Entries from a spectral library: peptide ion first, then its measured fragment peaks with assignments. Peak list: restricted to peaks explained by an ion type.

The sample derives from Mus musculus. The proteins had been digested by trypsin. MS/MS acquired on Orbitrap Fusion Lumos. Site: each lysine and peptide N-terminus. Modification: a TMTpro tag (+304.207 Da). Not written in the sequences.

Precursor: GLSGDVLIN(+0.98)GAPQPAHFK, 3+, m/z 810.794
110.071 | 20 imm(H)
141.102 | 2 int. AP-CO
169.097 | 2 int. AP
173.055 | 3 int. GD
198.124 | 7 int. PQ-CO
209.103 | 3 int. AH
226.119 | 32 int. PQ
244.093 | 5 int. N(+0.98)GA
257.139 | 3 int. HF-CO
260.087 | 3 int. SGD
285.135 | 4 int. HF
297.156 | 3 int. APQ
305.214 | 9 intact tag
306.156 | 10 int. PAH
323.171 | 1 int. PQP
341.146 | 2 int. N(+0.98)GAP
362.236 | 11 b1
394.208 | 6 int. APQP
447.325 | 5 a2
451.320 | 42 y1
453.224 | 4 int. PAHF
475.320 | 16 b2
531.267 | 4 int. PQPAH
562.352 | 12 b3
598.389 | 63 y2
619.373 | 6 b4
686.371 | 3 y10++
734.400 | 100 b5
735.448 | 52 y3
805.471 | 8 a6
833.469 | 88 b6
903.536 | 92 y5
918.556 | 5 a7
946.552 | 74 b7
1014.573 | 13 y6-NH3
1031.635 | 3 a8
1059.636 | 31 b8
1128.648 | 33 y7
1174.663 | 14 b9
1199.682 | 4 y8
1203.690 | 2 a10
1231.684 | 10 b10
1256.705 | 14 y9
1274.728 | 2 a11
1284.705 | 2 b11-H2O
1302.720 | 13 b11
1354.713 | 3 y10-NH3
1371.733 | 9 y10
1484.810 | 2 y11
1527.832 | 1 b13
1597.900 | 2 y12
1598.901 | 2 y12 isotope
Certainty: 99%

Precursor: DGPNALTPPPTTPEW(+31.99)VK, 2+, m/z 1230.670
195.112 | 3 int. PP
212.102 | 2 int. PN
305.214 | 10 intact tag
397.208 | 5 int. PPTT
420.241 | 48 b1
445.173 | 4 int. PEW(+31.99)
451.319 | 32 y1
477.263 | 17 b2
494.261 | 6 int. PPPTT
544.240 | 5 int. PEW(+31.99)V
550.388 | 8 y2
660.361 | 3 a4
687.366 | 3 y9-NH3++
688.358 | 27 b4
731.400 | 20 a5
741.386 | 3 b5-H2O
751.430 | 12 y3-NH3
759.396 | 63 b5
768.459 | 11 y3
844.486 | 16 a6
854.471 | 4 b6-H2O
872.479 | 65 b6
945.533 | 10 a7
955.517 | 33 b7-H2O
973.527 | 63 b7
994.552 | 78 y5
1053.550 | 2 b8-NH3
1070.580 | 5 b8
1095.602 | 11 y6
1196.646 | 3 y7
1222.152 | 2 parent-NH3++
1275.700 | 3 y8-H2O
1293.701 | 31 y8
1372.742 | 4 y9-H2O
1390.754 | 68 y9
1469.806 | 7 y10-H2O
1487.808 | 100 y10
1588.856 | 6 y11
Certainty: 90%

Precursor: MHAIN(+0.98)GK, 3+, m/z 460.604
110.071 | 41 imm(H)
209.103 | 3 int. HA
305.214 | 8 intact tag
408.260 | 9 a1
436.254 | 77 b1
436.734 | 1 b5++
451.319 | 5 y1
508.341 | 26 y2
545.318 | 35 a2
573.313 | 100 b2
605.357 | 3 y3-H2O
616.355 | 8 a3
623.368 | 40 y3
644.350 | 26 b3
729.439 | 2 a4
736.451 | 7 y4
757.434 | 2 b4
807.487 | 2 y5
872.460 | 1 b5
Certainty: 99%